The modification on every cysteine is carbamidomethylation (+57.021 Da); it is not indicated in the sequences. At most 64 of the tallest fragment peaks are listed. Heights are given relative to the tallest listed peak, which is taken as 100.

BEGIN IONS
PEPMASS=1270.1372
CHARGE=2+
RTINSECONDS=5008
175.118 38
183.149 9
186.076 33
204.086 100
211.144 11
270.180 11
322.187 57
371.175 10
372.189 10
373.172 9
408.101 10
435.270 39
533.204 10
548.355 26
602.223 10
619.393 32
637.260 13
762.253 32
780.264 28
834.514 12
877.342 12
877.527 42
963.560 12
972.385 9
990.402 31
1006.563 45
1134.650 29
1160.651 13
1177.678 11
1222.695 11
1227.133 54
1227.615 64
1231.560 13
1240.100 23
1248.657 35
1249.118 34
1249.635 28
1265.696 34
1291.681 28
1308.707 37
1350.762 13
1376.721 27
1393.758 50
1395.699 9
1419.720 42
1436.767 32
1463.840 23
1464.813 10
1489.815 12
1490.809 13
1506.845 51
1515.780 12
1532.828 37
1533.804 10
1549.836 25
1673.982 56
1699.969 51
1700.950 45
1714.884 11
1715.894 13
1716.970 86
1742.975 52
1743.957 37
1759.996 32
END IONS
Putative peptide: LGSDCSCPILQMK[hydroxyisobutyryl]ESKALIFR
Posterior probability: 60%
Neutral mass: 2538.260 Da
Labelled peaks: 175.118 [y1], 322.187 [y2], 435.270 [y3], 548.355 [y4], 619.393 [y5], 834.514 [y7], 963.560 [y8], 1177.678 [y9], 1436.767 [y11], 1759.996 [y14], 373.172 [b4], 533.204 [b5], 780.264 [b7], 990.402 [b9], 1231.560 [b11], 1160.651 [y9-NH3], 1532.828 [y12-NH3], 1742.975 [y14-NH3], 602.223 [b6-H2O], 762.253 [b7-H2O], 972.385 [b9-H2O], 371.175 [int. CPI], 408.101 [int. CSC]

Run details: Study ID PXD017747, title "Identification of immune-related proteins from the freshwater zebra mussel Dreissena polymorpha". Species sampled: Dreissena polymorpha. Enzyme: trypsin. MS used: Q Exactive HF.